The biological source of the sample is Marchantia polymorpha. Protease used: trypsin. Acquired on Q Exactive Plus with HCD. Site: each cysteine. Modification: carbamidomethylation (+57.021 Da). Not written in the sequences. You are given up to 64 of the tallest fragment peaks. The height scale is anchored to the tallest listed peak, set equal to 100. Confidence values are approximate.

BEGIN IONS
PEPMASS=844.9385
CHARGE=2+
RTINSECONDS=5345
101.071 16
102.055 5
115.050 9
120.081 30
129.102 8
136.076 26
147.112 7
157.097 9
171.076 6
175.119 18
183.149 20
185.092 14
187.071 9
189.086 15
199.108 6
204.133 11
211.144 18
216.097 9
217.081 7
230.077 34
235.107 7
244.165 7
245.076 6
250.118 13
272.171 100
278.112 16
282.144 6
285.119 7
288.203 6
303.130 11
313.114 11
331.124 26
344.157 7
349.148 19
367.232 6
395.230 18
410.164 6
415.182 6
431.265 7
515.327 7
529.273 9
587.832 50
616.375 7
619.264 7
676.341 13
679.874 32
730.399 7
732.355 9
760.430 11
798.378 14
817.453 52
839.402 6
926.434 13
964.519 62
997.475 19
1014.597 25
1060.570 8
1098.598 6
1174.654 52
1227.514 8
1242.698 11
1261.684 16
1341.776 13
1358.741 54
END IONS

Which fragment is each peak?
ion	m/z
y1	175.12
y2	288.20
y5	515.33
y6	616.38
y8	760.43
y9	817.45
y10	964.52
y12	1174.65
y12(2+)	587.83
y13	1261.68
y14	1358.74
y14(2+)	679.87
y15(2+)	730.40
b1	115.05
b2	230.08
b3	331.12
y11-17	1060.57
b3-18	313.11
b4-18	410.16
a3	303.13
int PS-28	157.10
int ST-18	171.08
int PI-28	183.15
int PS	185.09
int ST	189.09
int TP	199.11
int PI	211.14
int TGG	216.10
int DT	217.08
int PSP	282.14
int FGGS	349.15
int PSPI	395.23
imm. F	120.08

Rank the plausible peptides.
1) (carb)-ADTPSPIFGGSTGGLLR, good, 85%

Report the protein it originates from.
Photosystem I reaction center subunit II, chloroplastic (AXG93_3017s1420, A0A176WIF1), residues 81 to 97 (not unique: other genes encoding it, 1).